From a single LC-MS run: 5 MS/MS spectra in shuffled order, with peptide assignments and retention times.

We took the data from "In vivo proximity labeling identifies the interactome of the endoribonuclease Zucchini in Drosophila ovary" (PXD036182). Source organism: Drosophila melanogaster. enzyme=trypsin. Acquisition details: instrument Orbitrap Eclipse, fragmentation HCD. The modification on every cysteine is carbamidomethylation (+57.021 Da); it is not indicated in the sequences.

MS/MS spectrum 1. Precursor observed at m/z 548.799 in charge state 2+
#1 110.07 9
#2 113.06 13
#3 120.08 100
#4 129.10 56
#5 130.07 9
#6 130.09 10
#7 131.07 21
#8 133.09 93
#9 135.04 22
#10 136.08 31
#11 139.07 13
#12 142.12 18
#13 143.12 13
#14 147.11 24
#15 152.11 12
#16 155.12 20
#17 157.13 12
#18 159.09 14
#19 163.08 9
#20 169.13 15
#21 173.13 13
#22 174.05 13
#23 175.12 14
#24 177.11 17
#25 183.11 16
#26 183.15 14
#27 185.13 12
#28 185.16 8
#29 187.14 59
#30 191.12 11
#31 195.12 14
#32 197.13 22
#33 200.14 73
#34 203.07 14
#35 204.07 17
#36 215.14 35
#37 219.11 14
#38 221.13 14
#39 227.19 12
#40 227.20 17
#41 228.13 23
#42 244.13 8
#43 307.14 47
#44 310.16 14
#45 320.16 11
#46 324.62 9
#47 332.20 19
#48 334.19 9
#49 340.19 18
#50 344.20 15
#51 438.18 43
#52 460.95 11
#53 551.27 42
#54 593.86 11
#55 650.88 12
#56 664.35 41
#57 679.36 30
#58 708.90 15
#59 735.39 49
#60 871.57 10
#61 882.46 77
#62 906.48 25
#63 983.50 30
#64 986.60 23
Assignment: LTFALLMCK
Certainty: 99%
Also possible: none in contention
Peak labels: 120.08 imm. F; 129.10 y1-H2O; 130.09 y1-NH3; 147.11 y1; 187.14 a2; 197.13 b2-H2O; 215.14 b2; 307.14 y2; 320.16 internal-TFA; 332.20 internal-FAL; 344.20 b3-H2O; 438.18 y3; 551.27 y4; 664.35 y5; 735.39 y6; 882.46 y7; 983.50 y8
Recorded at 55.3 min

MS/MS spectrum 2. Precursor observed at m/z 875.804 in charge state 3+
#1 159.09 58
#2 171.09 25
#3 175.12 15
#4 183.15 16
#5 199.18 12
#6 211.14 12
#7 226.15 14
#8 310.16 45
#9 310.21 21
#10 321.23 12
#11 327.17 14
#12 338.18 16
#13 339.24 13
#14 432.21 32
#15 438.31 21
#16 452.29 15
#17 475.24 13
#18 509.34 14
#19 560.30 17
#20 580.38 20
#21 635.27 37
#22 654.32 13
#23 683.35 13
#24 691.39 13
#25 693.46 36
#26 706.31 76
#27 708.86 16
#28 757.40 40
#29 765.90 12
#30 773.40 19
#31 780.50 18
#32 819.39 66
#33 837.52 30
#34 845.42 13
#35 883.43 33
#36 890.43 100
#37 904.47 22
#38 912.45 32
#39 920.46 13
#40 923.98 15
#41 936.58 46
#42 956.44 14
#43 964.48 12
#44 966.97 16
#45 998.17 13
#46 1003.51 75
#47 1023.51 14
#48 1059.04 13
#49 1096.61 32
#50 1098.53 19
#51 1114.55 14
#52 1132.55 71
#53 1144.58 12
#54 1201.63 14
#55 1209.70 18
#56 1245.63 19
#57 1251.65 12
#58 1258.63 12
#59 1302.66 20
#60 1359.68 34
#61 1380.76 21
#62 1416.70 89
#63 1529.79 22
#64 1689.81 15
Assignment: KPIVAAISGVCLGGGLELALACHYR
Certainty: 99%
Also possible: none in contention
Peak labels: 175.12 y1; 211.14 b4-NH3 2+; 226.15 b2; 310.21 internal-PIV; 321.23 b3-H2O; 338.18 y2; 339.24 b3; 438.31 b4; 452.29 internal-PIVAA; 475.24 y3; 509.34 b5; 580.38 b6; 635.27 y4; 693.46 b7; 706.31 y5; 708.86 y13 2+; 780.50 b8; 819.39 y6; 837.52 b9; 845.42 y15 2+; 890.43 y7; 936.58 b10; 966.97 y18 2+; 1003.51 y8; 1023.51 y19 2+; 1059.04 y20 2+; 1096.61 b11; 1114.55 y9-H2O; 1132.55 y9; 1209.70 b12; 1245.63 y10; 1302.66 y11; 1359.68 y12; 1380.76 b15; 1416.70 y13; 1529.79 y14; 1689.81 y15
Recorded at 58.4 min

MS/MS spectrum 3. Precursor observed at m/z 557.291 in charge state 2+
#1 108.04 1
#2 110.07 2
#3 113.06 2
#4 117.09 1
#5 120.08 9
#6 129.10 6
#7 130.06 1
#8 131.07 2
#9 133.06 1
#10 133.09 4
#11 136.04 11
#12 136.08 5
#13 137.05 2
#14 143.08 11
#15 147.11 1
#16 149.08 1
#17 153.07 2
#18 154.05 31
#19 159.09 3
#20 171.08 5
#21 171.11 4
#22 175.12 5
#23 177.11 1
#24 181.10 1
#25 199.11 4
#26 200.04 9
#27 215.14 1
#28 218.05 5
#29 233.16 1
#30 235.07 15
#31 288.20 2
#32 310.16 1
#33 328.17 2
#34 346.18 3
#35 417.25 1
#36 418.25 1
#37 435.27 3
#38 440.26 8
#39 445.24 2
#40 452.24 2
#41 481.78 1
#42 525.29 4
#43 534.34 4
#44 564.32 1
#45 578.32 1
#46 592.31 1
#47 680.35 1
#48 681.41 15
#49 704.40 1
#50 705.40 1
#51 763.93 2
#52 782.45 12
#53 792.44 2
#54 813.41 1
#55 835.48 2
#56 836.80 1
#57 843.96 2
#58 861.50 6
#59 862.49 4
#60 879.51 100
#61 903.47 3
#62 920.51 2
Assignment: SM(ox)PTFVFLR
Certainty: 99%
Also possible: none in contention
Peak labels: 120.08 imm. F; 171.08 b2-CH4SO; 171.11 internal-PT-CO; 175.12 y1; 181.10 internal-PT-H2O; 199.11 internal-PT; 235.07 b2; 288.20 y2; 328.17 internal-PTF-H2O; 346.18 internal-PTF; 418.25 y3-NH3; 435.27 y3; 440.26 y7 2+; 445.24 internal-PTFV; 525.29 p-CH4SO 2+; 534.34 y4; 592.31 internal-PTFVF; 681.41 y5; 705.40 internal-PTFVFL; 782.45 y6; 861.50 y7-H2O; 862.49 y7-NH3; 879.51 y7
Recorded at 45.8 min

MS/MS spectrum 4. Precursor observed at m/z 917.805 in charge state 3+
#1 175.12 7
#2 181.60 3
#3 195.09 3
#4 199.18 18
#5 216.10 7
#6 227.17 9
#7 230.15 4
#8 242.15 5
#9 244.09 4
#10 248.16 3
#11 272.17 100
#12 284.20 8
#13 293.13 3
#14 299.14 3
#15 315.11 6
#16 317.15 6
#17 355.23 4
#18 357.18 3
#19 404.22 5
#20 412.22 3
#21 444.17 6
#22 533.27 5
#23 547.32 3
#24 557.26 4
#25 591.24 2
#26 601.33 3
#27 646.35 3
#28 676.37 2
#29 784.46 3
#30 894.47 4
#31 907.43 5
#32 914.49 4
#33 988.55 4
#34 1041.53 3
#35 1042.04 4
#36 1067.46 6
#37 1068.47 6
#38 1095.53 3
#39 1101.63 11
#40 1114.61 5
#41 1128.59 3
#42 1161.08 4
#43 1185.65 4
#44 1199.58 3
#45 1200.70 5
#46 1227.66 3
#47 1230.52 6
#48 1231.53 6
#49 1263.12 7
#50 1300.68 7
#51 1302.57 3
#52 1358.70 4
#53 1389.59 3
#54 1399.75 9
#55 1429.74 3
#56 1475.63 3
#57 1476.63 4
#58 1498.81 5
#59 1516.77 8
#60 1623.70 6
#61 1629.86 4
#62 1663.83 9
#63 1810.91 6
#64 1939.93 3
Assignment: IIGADAEFFSAMVVDAAQSVKITDPR
Certainty: 99%
Also possible: none in contention
Peak labels: 175.12 y1; 199.18 a2; 216.10 internal-QS; 227.17 b2; 242.15 internal-IGA; 244.09 internal-GAD; 272.17 y2; 284.20 b3; 355.23 b4; 357.18 internal-IGAD; 601.33 y5; 894.47 y17 2+; 1041.53 y19 2+; 1042.04 y19 2+ 13C; 1114.61 y10; 1185.65 y11; 1263.12 y24 2+; 1300.68 y12; 1399.75 y13; 1498.81 y14; 1629.86 y15
Recorded at 80.2 min

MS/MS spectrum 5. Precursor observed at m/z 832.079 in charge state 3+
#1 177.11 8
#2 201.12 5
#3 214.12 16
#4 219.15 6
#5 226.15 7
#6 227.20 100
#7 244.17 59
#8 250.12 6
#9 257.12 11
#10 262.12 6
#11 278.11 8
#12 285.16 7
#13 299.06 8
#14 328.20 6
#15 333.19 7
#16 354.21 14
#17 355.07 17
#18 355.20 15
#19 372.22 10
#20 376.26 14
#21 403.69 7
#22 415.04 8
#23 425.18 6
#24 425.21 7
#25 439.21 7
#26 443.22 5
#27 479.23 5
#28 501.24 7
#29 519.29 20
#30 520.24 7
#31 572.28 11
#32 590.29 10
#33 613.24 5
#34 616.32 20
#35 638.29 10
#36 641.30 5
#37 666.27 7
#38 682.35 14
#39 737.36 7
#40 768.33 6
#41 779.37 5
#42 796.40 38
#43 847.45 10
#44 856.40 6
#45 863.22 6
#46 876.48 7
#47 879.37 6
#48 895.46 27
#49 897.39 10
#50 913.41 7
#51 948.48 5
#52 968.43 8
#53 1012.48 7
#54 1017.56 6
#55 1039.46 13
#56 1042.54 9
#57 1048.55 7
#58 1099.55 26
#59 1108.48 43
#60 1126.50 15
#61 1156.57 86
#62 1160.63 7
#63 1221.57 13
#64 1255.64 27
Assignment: VGGAASFFCAASIVGGFVNYFQPK
Certainty: 99%
Also possible: none in contention
Peak labels: 201.12 internal-SI; 214.12 b3; 226.15 y2-H2O; 244.17 y2; 250.12 internal-NY-CO; 257.12 internal-GGAA; 262.12 internal-GGF; 278.11 internal-NY; 285.16 b4; 354.21 y3-H2O; 355.20 y3-NH3; 372.22 y3; 425.18 internal-NYF; 425.21 b6-H2O; 443.22 b6; 519.29 y4; 572.28 b7-H2O; 590.29 b7; 682.35 y5; 737.36 b8; 779.37 y6-NH3; 796.40 y6; 895.46 y7; 897.39 b9; 968.43 b10; 1039.46 b11; 1042.54 y8; 1099.55 y9; 1108.48 b12-H2O; 1126.50 b12; 1156.57 y10; 1221.57 b13-H2O; 1255.64 y11
Recorded at 92.9 min